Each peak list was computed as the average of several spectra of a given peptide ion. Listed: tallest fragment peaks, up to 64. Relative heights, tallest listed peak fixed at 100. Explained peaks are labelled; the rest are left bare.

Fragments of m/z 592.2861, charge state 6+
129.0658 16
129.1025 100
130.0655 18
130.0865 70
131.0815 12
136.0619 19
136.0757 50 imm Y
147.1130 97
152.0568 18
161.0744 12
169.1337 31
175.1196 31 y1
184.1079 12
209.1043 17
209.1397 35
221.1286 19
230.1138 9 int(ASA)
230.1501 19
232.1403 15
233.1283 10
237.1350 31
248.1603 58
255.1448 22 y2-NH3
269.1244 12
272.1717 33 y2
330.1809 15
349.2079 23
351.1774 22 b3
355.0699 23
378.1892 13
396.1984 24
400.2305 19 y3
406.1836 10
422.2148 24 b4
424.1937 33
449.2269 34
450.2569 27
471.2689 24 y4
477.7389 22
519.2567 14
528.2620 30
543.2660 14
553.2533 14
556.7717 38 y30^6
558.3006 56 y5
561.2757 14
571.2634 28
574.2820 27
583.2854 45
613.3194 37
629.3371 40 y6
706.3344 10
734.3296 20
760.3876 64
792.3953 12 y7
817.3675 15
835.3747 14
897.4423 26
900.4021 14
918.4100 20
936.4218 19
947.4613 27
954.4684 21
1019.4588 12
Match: VNHAPAN[Deamidated]AQEHEAARPSPQHQYQPPYASAQPR
Estimated probability: 0.85
Mods: deamidation on N7; Cleavages seen: 10 of 31; Protein: Cell division protein ZipA (zipA, P77173); Location: 71-102; Protein's organism: Escherichia coli

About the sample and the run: Species sampled: Escherichia coli. The experiment used HCD for fragmentation.